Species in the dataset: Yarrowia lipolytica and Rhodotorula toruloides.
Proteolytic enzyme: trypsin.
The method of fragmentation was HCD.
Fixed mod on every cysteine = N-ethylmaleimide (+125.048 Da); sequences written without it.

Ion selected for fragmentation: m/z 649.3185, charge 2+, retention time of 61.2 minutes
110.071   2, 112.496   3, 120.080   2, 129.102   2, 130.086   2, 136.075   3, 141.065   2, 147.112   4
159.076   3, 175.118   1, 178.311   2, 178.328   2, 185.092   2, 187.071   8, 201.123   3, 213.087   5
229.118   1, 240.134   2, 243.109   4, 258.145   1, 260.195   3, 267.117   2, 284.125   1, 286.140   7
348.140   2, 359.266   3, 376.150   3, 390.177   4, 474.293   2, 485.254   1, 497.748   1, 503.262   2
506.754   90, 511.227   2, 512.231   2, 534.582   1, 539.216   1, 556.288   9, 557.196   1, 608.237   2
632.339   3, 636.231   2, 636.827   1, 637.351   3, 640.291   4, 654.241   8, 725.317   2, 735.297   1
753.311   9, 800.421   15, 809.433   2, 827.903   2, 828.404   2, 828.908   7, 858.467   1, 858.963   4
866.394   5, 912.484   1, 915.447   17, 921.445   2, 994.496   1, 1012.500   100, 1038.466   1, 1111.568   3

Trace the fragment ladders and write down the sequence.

Precursor m/z 649.3185, charge 2+, neutral mass 1296.622 Da.

Beginning at water plus a proton (19.018), read the y ions from the C-terminus:
y1 147.112: +128.094 = K
y2 260.195: +113.083 = L/I
y3 359.266: +99.071 = V
y4 474.293: +115.027 = D
y5 637.351: +163.058 = Y
y6 800.421: +163.070 = Y
y7 915.447: +115.026 = D
y8 1012.500: +97.053 = P
y9 1111.568: +99.068 = V
What remains between the final y ion and the whole peptide (MH+)? 186.06 = a gap that could be W, or A + D, or E + G

Take a proton (1.007) as the start and read the b series from the N-terminus:
b 187.071: +186.064 = a gap that could be W, or A + D, or E + G
b 286.140: +99.069 = V

Result: {186.064}VPDYYDVLK, incomplete where a mass is shown. L = Leu or Ile.

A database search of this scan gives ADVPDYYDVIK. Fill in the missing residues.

AD accounts for the 186.064 gap (calc. 186.064).
Peptide mass: 1296.624 Da (calculated).

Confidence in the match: 99%
Peak assignments: 1012.500 (y8+) | 506.754 (y8++) | 915.447 (y7+) | 800.421 (y6+) | 556.288 (y9++) | 753.311 (internal PDYYDV) | 187.071 (b2+) | 654.241 (internal PDYYD) | 286.140 (b3+) | 213.087 (internal PD) | 147.112 (y1+) | 1111.568 (y9+) | 637.351 (y5+) | 359.266 (y3+) | 136.075 (immonium Y) | 260.195 (y2+) | 376.150 (internal PDY) | 159.076 (a2+) | 474.293 (y4+) | 185.092 (internal PD-CO) | 129.102 (y1-H2O+) | 130.086 (y1-NH3+) | 994.496 (y8-H2O+) | 539.216 (internal PDYY) | 258.145 (a3+) | 497.748 (y8-H2O++)